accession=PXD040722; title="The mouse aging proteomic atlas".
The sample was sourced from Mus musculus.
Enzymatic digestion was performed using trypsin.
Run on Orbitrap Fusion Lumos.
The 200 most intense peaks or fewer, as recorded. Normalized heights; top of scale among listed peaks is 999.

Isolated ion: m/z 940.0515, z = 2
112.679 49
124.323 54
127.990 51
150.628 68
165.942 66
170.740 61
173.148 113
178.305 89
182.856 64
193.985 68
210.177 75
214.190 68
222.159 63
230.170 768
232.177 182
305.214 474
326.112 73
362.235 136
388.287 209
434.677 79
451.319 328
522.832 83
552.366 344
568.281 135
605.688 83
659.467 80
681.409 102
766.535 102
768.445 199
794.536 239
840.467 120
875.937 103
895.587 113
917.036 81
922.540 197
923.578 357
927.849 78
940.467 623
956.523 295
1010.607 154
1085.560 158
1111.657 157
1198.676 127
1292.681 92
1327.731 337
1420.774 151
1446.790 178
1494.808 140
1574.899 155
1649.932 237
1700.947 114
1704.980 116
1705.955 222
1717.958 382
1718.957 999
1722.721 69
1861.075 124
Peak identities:
mz,ion
451.32,y1
552.37,y2
681.41,y3
768.45,y4
956.52,y6
1085.56,y7
362.24,b1
794.54,b2
923.58,b3
1010.61,b4
1111.66,b5
1327.73,b7
766.54,a2
895.59,a3
305.21,whole tag
Sequence: [TMTpro]-GK[TMTpro]ESTSETK[TMTpro] (0.99)
Mods: a TMTpro tag on the N-terminus, a TMTpro tag on K2 and a TMTpro tag on K9
Backbone bonds with an ion: 8 of 8
Neutral mass: 1878.088 Da